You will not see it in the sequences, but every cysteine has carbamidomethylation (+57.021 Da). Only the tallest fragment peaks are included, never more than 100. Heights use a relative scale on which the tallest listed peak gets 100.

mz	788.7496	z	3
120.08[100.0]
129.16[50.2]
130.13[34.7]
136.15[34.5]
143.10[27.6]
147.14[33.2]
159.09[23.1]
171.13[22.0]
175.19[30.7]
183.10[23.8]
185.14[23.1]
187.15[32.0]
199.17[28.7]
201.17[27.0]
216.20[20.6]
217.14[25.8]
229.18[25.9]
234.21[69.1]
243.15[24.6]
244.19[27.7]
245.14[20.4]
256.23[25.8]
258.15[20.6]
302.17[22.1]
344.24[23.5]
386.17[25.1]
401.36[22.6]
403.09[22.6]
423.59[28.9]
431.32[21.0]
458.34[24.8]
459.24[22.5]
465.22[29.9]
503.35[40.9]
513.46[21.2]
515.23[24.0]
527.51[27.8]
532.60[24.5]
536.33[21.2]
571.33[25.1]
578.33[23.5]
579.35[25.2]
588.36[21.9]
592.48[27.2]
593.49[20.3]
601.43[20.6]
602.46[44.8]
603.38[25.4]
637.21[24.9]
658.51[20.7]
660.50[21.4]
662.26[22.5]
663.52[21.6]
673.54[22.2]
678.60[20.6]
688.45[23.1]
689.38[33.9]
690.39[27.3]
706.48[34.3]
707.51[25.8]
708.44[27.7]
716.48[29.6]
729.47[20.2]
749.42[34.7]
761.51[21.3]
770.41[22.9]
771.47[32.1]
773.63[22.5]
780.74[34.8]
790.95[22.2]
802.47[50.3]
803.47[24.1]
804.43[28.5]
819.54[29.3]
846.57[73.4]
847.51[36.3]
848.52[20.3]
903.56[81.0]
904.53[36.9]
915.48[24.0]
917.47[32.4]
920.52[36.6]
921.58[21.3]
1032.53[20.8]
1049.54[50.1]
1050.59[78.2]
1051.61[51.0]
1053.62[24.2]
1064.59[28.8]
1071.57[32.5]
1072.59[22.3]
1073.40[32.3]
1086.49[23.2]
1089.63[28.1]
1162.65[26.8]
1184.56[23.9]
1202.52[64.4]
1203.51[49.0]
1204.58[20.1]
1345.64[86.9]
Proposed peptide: KSTNEEILSSLIETLQLCASK
Assignment confidence: very high, 99%
Other possibilities: nothing close
Monoisotopic mass: 2363.2254 Da
Intensity explained: 25%
Bond coverage: 15 of 20
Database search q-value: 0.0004
Organism: Exaiptasia diaphana
Measured neutral mass: 2363.227 Da
Residues the ladder does not order: K1-T3, C18-A19
Annotated peaks: y1 +K at 147.14 | y2 +S at 234.21 | y4 +CA at 465.22 | y5 +L at 578.33 | y6 +Q at 706.48 | y7 +L at 819.54 | y8 +T at 920.52 | y9 +E at 1049.54 | y10 +I at 1162.65 | b3++ +KST at 159.09 | b4 +N at 431.32 | b6 +EE at 689.38 | b7 +I at 802.47 | b8 +L at 915.48 | b8++ at 458.34 | b10 +SS at 1089.63 | b12++ +LI at 658.51 | b14++ +ET at 773.63 | y1-H2O at 129.16 | y2-NH3 at 217.14 | y9-NH3 at 1032.53 | b2-NH3 at 199.17 | b10-H2O++ at 536.33 | b7 isotope at 803.47 | y8 isotope at 921.58

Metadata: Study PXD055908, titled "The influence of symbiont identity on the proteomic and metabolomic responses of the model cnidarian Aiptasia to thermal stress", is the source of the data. Sample species: Exaiptasia diaphana. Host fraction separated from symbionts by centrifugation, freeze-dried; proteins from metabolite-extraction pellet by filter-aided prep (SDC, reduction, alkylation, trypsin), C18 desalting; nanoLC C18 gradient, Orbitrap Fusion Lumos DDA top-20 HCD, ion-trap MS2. Sample details: material: host tissue fraction (symbionts removed). Proteins were cut into peptides with trypsin. Tandem mass spectra were obtained on Orbitrap Fusion Lumos by means of HCD fragmentation. MS2 resolution: low (0.5 m/z tolerance).